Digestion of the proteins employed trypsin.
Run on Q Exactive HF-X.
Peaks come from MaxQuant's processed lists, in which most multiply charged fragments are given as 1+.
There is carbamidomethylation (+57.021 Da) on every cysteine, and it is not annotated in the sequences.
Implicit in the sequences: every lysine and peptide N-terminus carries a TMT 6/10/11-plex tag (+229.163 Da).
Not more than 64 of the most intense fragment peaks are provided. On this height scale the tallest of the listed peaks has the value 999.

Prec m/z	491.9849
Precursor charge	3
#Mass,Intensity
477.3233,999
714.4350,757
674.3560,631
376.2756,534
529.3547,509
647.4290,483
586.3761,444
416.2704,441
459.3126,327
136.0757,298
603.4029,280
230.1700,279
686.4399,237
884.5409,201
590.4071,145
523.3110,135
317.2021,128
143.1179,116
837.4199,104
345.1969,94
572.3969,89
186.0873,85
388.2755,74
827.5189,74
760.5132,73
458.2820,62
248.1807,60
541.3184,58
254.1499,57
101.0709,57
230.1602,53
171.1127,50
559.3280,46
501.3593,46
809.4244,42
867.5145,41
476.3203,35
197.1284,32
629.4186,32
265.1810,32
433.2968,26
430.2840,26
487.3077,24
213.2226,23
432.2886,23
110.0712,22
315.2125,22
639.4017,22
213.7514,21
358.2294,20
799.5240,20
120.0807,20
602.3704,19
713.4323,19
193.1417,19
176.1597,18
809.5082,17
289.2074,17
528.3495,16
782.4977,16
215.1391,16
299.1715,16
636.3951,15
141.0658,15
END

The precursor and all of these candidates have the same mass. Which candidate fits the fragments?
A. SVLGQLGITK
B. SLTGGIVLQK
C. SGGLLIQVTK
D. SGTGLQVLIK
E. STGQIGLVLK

A, i.e. SVLGQLGITK. b and y ion matches: 12 for A, 3 for B, 3 for C, 2 for D and 2 for E.

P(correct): 0.99
Annotation: 376.2756 y(1) | 477.3233 y(2) | 590.4071 y(3) | 647.4290 y(4) | 760.5132 y(5) | 317.2021 b(1) | 416.2704 b(2) | 529.3547 b(3) | 586.3761 b(4) | 714.4350 b(5) | 827.5189 b(6) | 884.5409 b(7) | 459.3126 y(2)-H2O | 230.1602 y(2)-H2O++ | 572.3969 y(3)-H2O | 629.4186 y(4)-H2O | 315.2125 y(4)-H2O++ | 809.5082 b(6)-H2O | 867.5145 b(7)-NH3 | 289.2074 a(1) | 388.2755 a(2) | 501.3593 a(3) | 686.4399 a(5) | 799.5240 a(6) | 143.1179 LG-CO internal | 171.1127 LG internal | 186.0873 GQ internal | 197.1284 IT-H2O internal | 215.1391 IT internal | 299.1715 LGQ internal | 101.0709 immonium Q | 230.1700 intact tag